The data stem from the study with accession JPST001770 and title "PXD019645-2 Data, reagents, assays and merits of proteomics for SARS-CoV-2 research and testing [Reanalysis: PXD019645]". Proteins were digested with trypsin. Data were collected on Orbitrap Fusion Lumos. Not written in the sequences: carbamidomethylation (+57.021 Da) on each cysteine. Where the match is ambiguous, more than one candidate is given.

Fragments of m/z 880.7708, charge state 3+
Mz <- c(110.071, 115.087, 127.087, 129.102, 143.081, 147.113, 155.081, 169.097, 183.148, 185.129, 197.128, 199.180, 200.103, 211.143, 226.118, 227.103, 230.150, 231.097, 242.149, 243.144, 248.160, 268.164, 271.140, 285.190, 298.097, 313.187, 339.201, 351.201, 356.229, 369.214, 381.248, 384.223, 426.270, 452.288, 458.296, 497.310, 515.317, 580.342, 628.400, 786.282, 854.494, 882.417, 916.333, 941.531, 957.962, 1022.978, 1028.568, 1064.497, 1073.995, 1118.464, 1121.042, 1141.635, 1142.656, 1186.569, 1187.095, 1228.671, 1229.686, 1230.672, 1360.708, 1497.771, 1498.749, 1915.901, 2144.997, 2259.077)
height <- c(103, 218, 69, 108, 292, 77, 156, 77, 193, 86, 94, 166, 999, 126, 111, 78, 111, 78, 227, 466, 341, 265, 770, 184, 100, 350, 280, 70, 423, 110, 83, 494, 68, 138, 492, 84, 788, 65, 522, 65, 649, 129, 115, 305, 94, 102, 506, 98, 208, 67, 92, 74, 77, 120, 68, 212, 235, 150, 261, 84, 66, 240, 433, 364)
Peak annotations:
110.071	imm. H
115.087	a2
127.087	int. GP-CO
129.102	y1-H2O
143.081	b2
147.113	y1
155.081	int. GP
183.148	int. PL-CO
185.129	int. AL
200.103	b3
211.143	int. PL
227.103	int. PE
230.150	y2-H2O
231.097	int. TE
242.149	int. GAL
243.144	a4
248.160	y2
268.164	int. LGP
271.140	b4
298.097	int. CH
313.187	int. AGAL
356.229	a5
369.214	int. GPLT
381.248	int. LGPL
384.223	b5
458.296	y4
497.310	b6
515.317	y5
580.342	b7-H2O
628.400	y6
854.494	y8
941.531	y9
1028.568	y10
1141.635	y11
1228.671	y12
Suggested sequence: AAGALLTEGEACHMSLSSPELGPLTK
P(correct): 99%
Intensity explained: 70% | Cleavages seen: 15 of 25